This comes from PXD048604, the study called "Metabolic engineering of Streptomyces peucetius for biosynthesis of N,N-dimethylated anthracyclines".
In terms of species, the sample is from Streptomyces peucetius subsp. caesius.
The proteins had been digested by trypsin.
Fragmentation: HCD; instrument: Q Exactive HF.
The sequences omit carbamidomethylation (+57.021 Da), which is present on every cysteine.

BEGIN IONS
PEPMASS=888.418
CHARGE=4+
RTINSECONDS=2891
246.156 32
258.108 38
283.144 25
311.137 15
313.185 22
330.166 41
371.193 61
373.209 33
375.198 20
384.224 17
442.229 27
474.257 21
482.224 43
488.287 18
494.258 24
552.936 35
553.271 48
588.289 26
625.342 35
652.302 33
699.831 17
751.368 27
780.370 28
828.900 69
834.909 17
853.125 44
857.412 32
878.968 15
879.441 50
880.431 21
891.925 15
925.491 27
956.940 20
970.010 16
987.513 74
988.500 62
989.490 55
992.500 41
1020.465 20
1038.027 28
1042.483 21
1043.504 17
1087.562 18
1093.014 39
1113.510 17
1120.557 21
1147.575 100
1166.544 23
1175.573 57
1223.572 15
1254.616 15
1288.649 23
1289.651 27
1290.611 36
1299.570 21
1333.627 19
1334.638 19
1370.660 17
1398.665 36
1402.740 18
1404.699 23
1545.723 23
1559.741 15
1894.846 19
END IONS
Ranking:
1) SLEQSEGRPEWVFYEGPPTAN[Deamidated]GMPGAHHIEAR	90%
Formula: C156H228N44O50S
Theoretical neutral mass: 3549.6372 Da
Share of listed intensity explained: 43%
Bonds covered: 15 of 31
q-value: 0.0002
Protein: Isoleucine--tRNA ligase (ileS, A0ABY6I3Z1)
Taxon: Streptomyces peucetius
Neutral mass: 3549.643 Da
Stretches of unproven order: S1-E3, Q4-E10, Y14-E15, P18-A20, G22-M23, P24-H27, A31-R32
Assigned peaks: 246.156 = y2+, 375.198 = y3+, 488.287 = y4+, 625.342 = y5+, 987.513 = y9+, 494.258 = y9++, 1175.573 = y11+, 588.289 = y11++, 1290.611 = y12+, 1559.741 = y15+, 780.370 = y15++, 828.900 = y16++, 552.936 = y16+++, 857.412 = y17++, 751.368 = y21+++, 330.166 = b3+, 1113.510 = b10+, 1398.665 = b12+, 699.831 = b12++, 1545.723 = b13+, 1894.846 = b16+, 371.193 = internal-LEQ, 482.224 = internal-PPTAN[Deamidated], 553.271 = y16+++ M+1